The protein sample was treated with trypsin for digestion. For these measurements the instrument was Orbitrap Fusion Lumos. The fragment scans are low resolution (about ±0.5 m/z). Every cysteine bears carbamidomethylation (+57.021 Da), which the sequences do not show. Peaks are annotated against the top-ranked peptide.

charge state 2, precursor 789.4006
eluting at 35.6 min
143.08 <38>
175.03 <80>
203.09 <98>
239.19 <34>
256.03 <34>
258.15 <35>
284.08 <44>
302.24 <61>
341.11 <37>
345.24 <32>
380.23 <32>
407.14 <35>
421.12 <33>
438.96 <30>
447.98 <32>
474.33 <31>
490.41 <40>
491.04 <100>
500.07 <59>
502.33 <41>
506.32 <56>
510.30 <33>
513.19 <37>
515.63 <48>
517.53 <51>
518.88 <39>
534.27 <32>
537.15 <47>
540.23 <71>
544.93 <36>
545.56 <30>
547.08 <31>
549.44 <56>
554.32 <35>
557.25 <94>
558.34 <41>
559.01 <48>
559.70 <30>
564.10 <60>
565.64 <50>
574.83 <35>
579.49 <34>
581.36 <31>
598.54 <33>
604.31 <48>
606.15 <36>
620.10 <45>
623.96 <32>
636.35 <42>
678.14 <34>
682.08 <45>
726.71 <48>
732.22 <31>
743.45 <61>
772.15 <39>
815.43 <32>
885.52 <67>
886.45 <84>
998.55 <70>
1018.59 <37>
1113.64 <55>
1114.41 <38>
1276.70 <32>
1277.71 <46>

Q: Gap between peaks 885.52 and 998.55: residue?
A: The separation is 113.03, consistent with leucine or isoleucine (L/I) at residue mass 113.08.

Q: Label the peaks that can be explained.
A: 557.25 y4, 743.45 y5 +W, 885.52 y7 +AA, 998.55 y8 +L, 1113.64 y9 +D, 1276.70 y10 +Y, 203.09 b2 +MA, 302.24 b3 +V, 175.03 a2 or y1, 558.34 y4 13C

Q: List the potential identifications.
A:
1. MAVYDLAAWPWVR (0.99)